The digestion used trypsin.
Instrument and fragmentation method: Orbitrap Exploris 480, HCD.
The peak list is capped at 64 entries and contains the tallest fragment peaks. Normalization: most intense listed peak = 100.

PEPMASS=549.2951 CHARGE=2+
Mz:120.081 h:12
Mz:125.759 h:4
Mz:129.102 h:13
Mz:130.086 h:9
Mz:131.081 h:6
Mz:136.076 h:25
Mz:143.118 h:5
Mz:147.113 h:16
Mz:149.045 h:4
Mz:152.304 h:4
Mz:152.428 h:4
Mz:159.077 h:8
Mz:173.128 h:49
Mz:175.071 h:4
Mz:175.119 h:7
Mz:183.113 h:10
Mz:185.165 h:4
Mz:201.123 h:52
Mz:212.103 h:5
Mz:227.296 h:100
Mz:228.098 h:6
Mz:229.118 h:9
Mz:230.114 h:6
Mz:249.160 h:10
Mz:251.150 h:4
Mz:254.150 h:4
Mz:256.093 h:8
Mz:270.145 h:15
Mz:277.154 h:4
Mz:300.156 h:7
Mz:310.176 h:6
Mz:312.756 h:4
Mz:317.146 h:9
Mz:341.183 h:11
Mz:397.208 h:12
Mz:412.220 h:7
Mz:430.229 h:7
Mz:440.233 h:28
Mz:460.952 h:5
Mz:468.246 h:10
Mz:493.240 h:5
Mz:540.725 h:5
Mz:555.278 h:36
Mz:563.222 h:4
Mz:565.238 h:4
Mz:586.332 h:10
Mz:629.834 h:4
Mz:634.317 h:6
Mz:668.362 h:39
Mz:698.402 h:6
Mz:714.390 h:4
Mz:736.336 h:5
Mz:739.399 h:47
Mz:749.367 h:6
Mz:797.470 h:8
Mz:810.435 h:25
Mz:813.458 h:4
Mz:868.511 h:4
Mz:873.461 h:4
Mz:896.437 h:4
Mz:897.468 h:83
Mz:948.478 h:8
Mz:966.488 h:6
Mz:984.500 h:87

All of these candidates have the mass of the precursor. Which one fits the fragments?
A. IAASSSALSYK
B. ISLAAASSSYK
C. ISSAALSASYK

Final answer: C, ISSAALSASYK.

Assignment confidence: secure, 99%
Peak identities: [(129.10, "y1-H2O"), (130.09, "y1-NH3"), (131.08, "int SA-CO"), (136.08, "imm. Y"), (147.11, "y1"), (159.08, "int SA"), (173.13, "a2"), (175.07, "int SS"), (183.11, "b2-H2O"), (201.12, "b2"), (212.10, "int SAA-H2O"), (230.11, "int SAA"), (270.15, "b3-H2O"), (310.18, "y2"), (317.15, "int SSAA"), (341.18, "b4-H2O"), (397.21, "y3"), (412.22, "b5-H2O"), (430.23, "b5"), (440.23, "y9-H2O^2"), (468.25, "y4"), (555.28, "y5"), (668.36, "y6"), (739.40, "y7"), (810.44, "y8"), (897.47, "y9"), (966.49, "y10-H2O"), (984.50, "y10")]